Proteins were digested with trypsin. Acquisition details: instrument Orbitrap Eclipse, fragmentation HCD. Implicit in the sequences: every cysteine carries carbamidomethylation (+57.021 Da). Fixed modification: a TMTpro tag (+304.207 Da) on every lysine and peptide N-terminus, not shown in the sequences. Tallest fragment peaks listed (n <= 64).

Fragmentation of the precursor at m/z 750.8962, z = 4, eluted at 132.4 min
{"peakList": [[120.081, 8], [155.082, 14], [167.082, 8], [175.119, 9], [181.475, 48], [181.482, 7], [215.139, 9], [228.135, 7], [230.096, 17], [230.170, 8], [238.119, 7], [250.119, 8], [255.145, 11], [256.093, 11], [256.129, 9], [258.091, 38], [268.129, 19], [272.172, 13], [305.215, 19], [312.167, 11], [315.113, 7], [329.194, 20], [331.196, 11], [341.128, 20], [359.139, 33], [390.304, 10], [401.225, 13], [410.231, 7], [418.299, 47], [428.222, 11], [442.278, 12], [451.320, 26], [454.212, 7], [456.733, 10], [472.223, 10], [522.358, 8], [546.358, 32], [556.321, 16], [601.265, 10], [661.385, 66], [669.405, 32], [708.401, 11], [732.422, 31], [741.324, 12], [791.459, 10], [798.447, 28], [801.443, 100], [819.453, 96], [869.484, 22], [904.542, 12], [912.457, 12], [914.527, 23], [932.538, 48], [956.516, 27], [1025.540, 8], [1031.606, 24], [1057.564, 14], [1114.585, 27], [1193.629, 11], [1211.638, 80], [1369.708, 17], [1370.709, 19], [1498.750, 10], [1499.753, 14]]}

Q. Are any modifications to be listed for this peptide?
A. None to report.

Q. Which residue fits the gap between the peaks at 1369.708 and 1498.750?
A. Observed difference: 129.042. Matching residue: glutamate (E). Residue mass: 129.043.

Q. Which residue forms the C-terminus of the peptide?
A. R, that is, arginine.

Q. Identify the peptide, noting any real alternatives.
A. {"LQDASLVPCTLEGTPGTSAELNLGPR": "confident, 99%"}

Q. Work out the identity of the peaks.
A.
* 175.119 = y1
* 272.172 = y2
* 329.194 = y3
* 442.278 = y4
* 556.321 = y5
* 669.405 = y6
* 798.447 = y7
* 869.484 = y8
* 956.516 = y9
* 1057.564 = y10
* 1114.585 = y11
* 1211.638 = y12
* 1369.708 = y14
* 1498.750 = y15
* 418.299 = b1
* 546.358 = b2
* 661.385 = b3
* 732.422 = b4
* 819.453 = b5
* 932.538 = b6
* 1031.606 = b7
* 255.145 = y2-NH3
* 312.167 = y3-NH3
* 1193.629 = y12-H2O
* 801.443 = b5-H2O
* 914.527 = b6-H2O
* 390.304 = a1
* 791.459 = a5
* 904.542 = a6
* 155.082 = internal PG
* 215.139 = internal TL
* 228.135 = internal LN
* 230.096 = internal PC-CO
* 238.119 = internal GTP-H2O
* 256.129 = internal GTP
* 258.091 = internal PC
* 341.128 = internal PCT-H2O
* 359.139 = internal PCT
* 472.223 = internal PCTL
* 601.265 = internal PCTLE
* 305.215 = cleaved tag
* 1370.709 = y14 iso1
* 1499.753 = y15 iso1